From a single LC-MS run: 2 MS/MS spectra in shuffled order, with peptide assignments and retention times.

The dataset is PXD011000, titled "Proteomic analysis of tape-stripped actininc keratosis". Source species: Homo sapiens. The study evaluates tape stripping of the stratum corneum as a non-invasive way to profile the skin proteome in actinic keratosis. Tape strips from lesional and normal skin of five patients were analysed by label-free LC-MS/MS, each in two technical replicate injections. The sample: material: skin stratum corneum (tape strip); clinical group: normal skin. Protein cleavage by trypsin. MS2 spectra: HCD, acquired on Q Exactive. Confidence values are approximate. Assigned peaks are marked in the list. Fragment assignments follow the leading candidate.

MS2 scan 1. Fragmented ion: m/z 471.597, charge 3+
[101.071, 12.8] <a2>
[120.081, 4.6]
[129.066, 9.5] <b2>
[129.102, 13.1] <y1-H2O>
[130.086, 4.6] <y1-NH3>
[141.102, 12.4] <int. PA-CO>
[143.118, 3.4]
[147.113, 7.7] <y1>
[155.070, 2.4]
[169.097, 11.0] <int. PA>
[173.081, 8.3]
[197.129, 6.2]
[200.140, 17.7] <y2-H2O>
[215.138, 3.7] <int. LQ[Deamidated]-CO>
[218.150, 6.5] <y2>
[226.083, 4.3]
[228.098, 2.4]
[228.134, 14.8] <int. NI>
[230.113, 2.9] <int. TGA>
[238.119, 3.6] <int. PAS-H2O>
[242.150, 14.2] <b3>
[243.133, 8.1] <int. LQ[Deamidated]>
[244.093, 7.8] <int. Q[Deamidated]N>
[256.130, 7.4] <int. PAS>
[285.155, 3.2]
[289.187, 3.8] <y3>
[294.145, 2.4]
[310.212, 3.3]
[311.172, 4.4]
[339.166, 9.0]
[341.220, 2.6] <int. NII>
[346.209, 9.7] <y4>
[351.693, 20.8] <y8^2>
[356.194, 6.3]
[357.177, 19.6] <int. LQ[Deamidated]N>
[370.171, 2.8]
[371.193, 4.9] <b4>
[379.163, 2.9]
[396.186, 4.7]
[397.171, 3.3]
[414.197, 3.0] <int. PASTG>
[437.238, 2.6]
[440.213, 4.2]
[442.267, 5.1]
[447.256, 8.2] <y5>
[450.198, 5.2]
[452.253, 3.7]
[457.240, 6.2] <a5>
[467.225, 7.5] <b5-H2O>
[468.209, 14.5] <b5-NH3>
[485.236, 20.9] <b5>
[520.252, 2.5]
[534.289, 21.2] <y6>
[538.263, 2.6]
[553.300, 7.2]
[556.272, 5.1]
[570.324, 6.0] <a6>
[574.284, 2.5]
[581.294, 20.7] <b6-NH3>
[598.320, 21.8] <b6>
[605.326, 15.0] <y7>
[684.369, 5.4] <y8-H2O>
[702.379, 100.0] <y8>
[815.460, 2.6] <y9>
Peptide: GALQ[Deamidated]NIIPASTGAAK
Confidence in the match: very likely, 90%
Other candidates: GALQN[Deamidated]IIPASTGAAK (long shot, 5%)
These differ only in where the modification sits.
tR = 99.5 min

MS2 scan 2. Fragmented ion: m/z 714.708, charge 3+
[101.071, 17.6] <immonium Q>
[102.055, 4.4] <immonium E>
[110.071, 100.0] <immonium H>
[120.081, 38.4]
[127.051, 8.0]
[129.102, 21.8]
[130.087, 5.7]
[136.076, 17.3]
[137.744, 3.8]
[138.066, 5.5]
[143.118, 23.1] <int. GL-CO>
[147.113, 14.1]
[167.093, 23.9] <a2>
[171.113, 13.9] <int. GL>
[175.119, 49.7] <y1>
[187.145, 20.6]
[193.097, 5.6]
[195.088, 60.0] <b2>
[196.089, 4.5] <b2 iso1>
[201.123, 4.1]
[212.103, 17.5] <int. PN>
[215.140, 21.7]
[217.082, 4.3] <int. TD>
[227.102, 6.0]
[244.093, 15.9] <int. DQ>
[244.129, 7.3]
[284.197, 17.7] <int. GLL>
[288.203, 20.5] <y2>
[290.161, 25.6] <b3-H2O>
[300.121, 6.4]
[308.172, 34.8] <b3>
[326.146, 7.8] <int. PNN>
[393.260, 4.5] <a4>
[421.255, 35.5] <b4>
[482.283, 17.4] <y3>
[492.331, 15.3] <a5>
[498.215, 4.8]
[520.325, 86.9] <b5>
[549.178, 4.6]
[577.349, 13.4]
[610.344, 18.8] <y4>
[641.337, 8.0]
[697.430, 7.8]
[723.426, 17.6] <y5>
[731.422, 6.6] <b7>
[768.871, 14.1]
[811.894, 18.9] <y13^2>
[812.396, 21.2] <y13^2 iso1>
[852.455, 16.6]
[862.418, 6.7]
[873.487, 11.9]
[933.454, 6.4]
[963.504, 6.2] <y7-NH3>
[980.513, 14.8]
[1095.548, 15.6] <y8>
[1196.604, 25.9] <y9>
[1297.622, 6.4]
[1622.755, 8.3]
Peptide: HGLLVPNNTTDQELQH[Carbamidomethyl]IR
Confidence in the match: very likely, 90%
Other candidates: none close
tR = 92.7 min